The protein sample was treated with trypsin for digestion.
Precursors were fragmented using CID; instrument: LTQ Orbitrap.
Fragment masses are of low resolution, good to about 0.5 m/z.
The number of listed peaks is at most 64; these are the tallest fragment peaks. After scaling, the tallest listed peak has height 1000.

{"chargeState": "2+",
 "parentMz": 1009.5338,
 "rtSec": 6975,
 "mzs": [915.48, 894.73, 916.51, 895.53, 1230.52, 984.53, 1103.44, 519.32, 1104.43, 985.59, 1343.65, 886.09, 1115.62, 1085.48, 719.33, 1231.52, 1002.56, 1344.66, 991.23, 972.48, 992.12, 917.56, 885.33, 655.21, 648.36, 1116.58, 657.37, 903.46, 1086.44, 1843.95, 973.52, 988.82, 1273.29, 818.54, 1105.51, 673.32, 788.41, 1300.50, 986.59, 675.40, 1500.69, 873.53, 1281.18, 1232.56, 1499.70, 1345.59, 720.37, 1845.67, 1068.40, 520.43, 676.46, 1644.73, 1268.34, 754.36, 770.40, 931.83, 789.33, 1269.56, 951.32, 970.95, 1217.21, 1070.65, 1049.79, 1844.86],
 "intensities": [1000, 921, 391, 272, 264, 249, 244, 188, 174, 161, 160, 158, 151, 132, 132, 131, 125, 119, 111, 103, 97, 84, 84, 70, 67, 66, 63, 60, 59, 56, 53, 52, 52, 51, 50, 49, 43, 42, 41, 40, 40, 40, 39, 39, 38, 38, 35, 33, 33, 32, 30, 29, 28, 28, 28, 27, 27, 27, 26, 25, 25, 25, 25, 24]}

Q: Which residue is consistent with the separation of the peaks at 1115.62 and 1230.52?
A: The interval measures 114.90 and matches aspartate (D), residue mass 115.03.

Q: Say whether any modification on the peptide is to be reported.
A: None.

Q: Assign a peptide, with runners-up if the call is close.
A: MVPFSILDLSPVAEGSTVR
Certainty: 0.99

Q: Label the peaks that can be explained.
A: 915.48 y9; 894.73 y17++; 916.51 y9 M+1; 1230.52 y12; 984.53 y10-H2O; 1103.44 b10; 519.32 y5; 1104.43 b10 M+1; 985.59 y10-H2O M+1; 1343.65 y13; 1115.62 y11; 1085.48 b10-H2O; 719.33 y7; 1231.52 y12 M+1; 1002.56 y10; 1344.66 y13 M+1; 885.33 b8-H2O or y17-H2O++; 648.36 y6; 1116.58 y11 M+1; 657.37 b6-H2O; 903.46 b8; 1086.44 b10-H2O M+1; 1843.95 b18; 818.54 y8; 788.41 b7; 675.40 b6; 1500.69 b14 M+1; 1499.70 b14; 720.37 y7 M+1; 520.43 y5 M+1; 770.40 b7-H2O; 789.33 b7 M+1; 1844.86 b18 M+1